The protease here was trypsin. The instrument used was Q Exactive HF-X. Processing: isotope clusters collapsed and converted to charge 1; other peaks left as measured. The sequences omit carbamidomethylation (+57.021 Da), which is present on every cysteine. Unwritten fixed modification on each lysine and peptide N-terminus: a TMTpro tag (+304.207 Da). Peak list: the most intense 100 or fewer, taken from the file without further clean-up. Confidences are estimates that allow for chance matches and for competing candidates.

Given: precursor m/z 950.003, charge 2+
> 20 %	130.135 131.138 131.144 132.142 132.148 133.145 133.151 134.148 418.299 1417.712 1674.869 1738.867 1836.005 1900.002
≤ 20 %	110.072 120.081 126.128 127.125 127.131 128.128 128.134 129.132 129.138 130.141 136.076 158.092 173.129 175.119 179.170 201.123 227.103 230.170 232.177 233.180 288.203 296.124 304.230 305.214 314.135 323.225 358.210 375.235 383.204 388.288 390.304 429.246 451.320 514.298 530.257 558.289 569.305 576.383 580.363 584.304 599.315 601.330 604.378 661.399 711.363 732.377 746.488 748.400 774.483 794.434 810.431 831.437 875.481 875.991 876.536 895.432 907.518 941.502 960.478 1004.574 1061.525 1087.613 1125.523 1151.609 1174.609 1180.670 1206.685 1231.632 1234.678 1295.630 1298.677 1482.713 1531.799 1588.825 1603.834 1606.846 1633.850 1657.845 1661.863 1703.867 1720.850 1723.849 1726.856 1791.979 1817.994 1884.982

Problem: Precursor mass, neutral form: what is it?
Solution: It is 1897.991 Da, since (m/z − 1.00728) × 2 gives that value.

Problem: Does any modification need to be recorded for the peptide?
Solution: Yes. To be listed: oxidation on M7.

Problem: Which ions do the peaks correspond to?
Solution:
175.119 y1
288.203 y2
375.235 y3
601.330 y5
748.400 y6
895.432 y7
1125.523 y9
1295.630 y11
418.299 b1
604.378 b2
661.399 b3
774.483 b4
1004.574 b6
1151.609 b7
1298.677 b8
158.092 y1-NH3
358.210 y3-NH3
584.304 y5-NH3
831.437 y7-CH4SO
960.478 y8-CH4SO
1061.525 y9-CH4SO
1174.609 y10-CH4SO
1231.632 y11-CH4SO
1417.712 y12-CH4SO
1087.613 b7-CH4SO
1234.678 b8-CH4SO
390.304 a1
576.383 a2
746.488 a4
296.124 int(PES-H2O)
314.135 int(PES)
120.081 F immonium
305.214 whole tag
126.128 tag reporter
127.125 tag reporter
127.131 tag reporter
128.128 tag reporter
128.134 tag reporter
129.132 tag reporter
129.138 tag reporter
130.135 tag reporter
130.141 tag reporter
131.138 tag reporter
131.144 tag reporter
132.142 tag reporter
132.148 tag reporter
133.145 tag reporter
133.151 tag reporter
134.148 tag reporter

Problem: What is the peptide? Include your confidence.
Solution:
#1 LWGLTEM[Oxidation]FPESLR | 99%

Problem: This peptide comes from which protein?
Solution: Mitochondrial import receptor subunit TOM22 homolog (TOMM22, A0A9F2RAW2), residues 44 to 56.

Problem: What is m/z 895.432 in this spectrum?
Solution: m/z 895.432, ion y7, the last 7 residues (MFPESLR), charge 1+.

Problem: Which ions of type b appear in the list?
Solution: b1, b2, b3, b4, b6, b7 and b8.